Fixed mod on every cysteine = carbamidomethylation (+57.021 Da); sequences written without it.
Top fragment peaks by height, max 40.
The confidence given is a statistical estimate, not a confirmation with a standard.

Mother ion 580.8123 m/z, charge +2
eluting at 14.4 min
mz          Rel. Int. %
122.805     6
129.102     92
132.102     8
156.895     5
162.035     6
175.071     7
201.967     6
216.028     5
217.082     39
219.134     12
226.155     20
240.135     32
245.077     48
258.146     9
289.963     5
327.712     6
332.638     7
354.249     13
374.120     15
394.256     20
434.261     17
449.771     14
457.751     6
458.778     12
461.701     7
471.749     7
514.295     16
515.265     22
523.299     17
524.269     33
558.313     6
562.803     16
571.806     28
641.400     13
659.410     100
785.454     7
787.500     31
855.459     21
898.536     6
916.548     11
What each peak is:
* 132.102 = y1
* 219.134 = y2
* 434.261 = y4
* 659.410 = y6
* 787.500 = y7
* 394.256 = y7^2
* 916.548 = y8
* 458.778 = y8^2
* 523.299 = y9^2
* 245.077 = b2
* 374.120 = b3
* 855.459 = b7
* 471.749 = b8^2
* 515.265 = b9^2
* 641.400 = y6-H2O
* 898.536 = y8-H2O
* 449.771 = y8-H2O^2
* 514.295 = y9-H2O^2
* 217.082 = a2
* 571.806 = precursor-H2O^2
* 175.071 = int SS
* 226.155 = int KP
* 240.135 = int EK-H2O
* 258.146 = int EK
* 354.249 = int KPK
Suggested sequence: DEEKPKKSSL 99%
Modified residues: none; Error: +1.4 ppm; Share of listed intensity explained: 72%; Backbone bonds with an ion: 8 of 9; Observed mass: 1159.610 Da

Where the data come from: The digest was prepared with Asp-N. Note that the data were acquired on Orbitrap Exploris 480 with HCD fragmentation.